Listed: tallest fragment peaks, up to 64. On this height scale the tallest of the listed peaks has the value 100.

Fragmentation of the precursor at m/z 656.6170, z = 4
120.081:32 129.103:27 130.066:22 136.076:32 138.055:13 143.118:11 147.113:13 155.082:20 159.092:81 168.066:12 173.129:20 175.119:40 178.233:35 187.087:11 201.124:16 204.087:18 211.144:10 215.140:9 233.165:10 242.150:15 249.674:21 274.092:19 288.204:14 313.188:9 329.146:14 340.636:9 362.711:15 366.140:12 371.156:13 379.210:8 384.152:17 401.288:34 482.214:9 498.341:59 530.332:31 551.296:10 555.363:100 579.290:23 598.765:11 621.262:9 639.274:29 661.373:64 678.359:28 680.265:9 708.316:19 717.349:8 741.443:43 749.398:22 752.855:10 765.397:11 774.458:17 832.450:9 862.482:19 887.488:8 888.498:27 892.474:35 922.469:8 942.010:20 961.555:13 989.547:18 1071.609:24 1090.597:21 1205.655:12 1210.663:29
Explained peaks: internal-GP = 155.082; imm(W) = 159.092; internal-VT-CO = 173.129; y1 = 175.119; internal-VT = 201.124; internal-PL = 211.144; internal-TL = 215.140; internal-QL = 242.150; y4++ = 249.674; y2 = 288.204; b3 = 329.146; y6-NH3++ = 362.711; internal-PSGE = 371.156; internal-QLH = 379.210; y3 = 401.288; y4 = 498.341; a5 = 551.296; y5 = 555.363; b5 = 579.290; b6 = 678.359; y6 = 741.443; b7 = 749.398; b8 = 862.482; b17++ = 892.474; b18++ = 942.010; b9 = 961.555; y11 = 1210.663
Peptide candidates:
1. AEQLHVALVTLTHPSGEVWGPLIR, confident, 99%
Elemental formula: C120H191N33O33
Calculated mass: 2622.4282 Da
Cleavages seen: 14 of 23
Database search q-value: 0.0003

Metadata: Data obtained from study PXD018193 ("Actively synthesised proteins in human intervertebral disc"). Biological source: Homo sapiens. Recorded for this sample: material: nucleus pulposus; treatment: ex vivo explant culture with heavy arginine and lysine in hypoxia (1% oxygen); time: 7 days; medium: arginine- and lysine-free alpha-MEM with 10% dialysed FBS, Arg6 and Lys4. Peptides were generated by digestion with trypsin. The measurements used Orbitrap Fusion Lumos as the mass spectrometer and HCD for fragmentation.